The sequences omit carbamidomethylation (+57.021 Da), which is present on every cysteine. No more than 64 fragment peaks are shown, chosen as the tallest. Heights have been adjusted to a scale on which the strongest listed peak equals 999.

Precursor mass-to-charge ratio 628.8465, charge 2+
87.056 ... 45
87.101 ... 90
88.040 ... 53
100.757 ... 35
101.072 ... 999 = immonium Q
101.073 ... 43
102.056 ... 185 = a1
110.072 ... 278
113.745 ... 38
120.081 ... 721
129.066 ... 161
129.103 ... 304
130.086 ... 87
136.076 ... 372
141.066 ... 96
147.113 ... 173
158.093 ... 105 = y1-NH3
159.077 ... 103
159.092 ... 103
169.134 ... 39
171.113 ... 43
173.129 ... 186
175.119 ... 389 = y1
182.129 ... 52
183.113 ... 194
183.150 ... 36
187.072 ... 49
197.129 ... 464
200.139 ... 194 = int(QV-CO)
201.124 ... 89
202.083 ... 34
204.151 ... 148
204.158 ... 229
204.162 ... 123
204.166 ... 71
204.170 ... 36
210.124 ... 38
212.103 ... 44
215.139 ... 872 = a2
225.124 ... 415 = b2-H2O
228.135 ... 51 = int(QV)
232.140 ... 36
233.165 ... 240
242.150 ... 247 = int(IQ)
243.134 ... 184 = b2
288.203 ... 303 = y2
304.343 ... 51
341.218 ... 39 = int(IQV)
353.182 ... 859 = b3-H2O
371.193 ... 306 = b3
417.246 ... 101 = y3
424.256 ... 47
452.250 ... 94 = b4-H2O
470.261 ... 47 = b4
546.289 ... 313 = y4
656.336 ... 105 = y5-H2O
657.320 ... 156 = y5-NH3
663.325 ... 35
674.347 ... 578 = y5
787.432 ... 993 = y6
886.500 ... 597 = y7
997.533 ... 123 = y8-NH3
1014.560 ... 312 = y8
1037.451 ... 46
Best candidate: EIQVLQEELR
How sure: secure, 99%
Other contenders: none
Calculated mass: 1255.6772 Da; Error: +1.0 ppm; Intensity explained: 63%; Backbone bonds with an ion: 8 of 9; Residues the ladder does not order: E1-I2

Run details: The peptides result from digestion with trypsin. The spectra were recorded on Q Exactive.